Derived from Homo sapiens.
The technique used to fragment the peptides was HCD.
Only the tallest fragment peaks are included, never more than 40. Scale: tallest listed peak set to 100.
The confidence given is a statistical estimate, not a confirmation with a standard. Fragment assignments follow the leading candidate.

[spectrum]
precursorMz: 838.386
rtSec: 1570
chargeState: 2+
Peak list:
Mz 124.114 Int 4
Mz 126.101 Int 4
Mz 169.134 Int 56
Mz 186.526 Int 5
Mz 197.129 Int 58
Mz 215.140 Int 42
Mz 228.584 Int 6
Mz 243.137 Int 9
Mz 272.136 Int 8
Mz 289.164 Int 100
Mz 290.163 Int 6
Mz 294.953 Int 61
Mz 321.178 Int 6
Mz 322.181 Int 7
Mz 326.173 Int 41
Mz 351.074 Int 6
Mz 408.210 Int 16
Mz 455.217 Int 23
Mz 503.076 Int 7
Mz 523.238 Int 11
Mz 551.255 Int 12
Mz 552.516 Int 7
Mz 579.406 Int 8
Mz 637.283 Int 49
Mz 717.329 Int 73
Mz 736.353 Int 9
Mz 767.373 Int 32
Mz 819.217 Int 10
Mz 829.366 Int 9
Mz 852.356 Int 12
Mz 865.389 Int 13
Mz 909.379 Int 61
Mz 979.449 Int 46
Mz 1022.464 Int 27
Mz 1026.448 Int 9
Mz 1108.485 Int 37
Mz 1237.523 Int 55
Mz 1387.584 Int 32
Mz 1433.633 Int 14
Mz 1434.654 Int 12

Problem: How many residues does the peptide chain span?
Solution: 15 residues long.

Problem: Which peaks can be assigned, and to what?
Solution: 321.178 is y3 +SSK, 408.210 is y4 +S, 523.238 is y5 +D, 637.283 is y6 +N, 736.353 is y7 +V, 865.389 is y8 +E, 979.449 is y9 +N, 1108.485 is y10 +E, 1237.523 is y11 +E, 1433.633 is y13 +PV, 717.329 is y13^2, 243.137 is b2 +EI, 322.181 is b3-H2O, 1022.464 is b9-NH3, 215.140 is a2, 169.134 is int(PV-CO), 197.129 is int(PV), 326.173 is int(PVE), 455.217 is int(PVEE)

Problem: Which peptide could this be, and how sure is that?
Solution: EIPVEENEVNDSSSK
Reliability: 90%